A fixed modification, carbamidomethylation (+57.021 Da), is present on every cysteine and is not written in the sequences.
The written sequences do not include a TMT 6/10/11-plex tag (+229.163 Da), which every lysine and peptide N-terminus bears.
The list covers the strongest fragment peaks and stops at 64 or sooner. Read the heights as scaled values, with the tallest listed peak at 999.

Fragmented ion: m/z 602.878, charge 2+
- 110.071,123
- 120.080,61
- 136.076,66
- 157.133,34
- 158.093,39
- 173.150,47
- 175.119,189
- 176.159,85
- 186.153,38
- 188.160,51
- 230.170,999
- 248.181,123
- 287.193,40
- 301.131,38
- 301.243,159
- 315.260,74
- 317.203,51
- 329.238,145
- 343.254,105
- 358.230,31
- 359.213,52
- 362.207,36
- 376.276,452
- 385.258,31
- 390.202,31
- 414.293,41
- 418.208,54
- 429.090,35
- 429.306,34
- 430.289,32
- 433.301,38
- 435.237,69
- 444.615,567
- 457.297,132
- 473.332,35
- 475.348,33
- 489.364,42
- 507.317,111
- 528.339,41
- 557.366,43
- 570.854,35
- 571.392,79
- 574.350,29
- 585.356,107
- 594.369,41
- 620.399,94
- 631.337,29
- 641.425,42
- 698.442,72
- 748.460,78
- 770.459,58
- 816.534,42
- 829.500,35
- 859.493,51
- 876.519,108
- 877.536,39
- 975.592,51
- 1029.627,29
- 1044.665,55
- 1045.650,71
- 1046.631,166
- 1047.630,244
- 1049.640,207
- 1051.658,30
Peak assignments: 376.276 is y_1; 507.317 is y_2; 620.399 is y_3; 748.460 is y_5; 876.519 is y_6; 329.238 is b_1; 457.297 is b_2; 528.339 is b_3; 585.356 is b_4; 698.442 is b_5; 859.493 is y_6-NH3; 301.243 is a_1; 429.306 is a_2; 557.366 is a_4; 594.369 is precursor-NH3++; 230.170 is intact tag
Top hit: VQAGIMK 60%; or VAQGIMK 15%
The order of two neighbouring residues is in doubt.
Observed mass: 1203.741 Da

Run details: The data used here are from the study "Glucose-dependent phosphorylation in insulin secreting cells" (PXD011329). Sample origin: Rattus norvegicus. The sample was digested using trypsin. Recorded on LTQ Orbitrap Elite.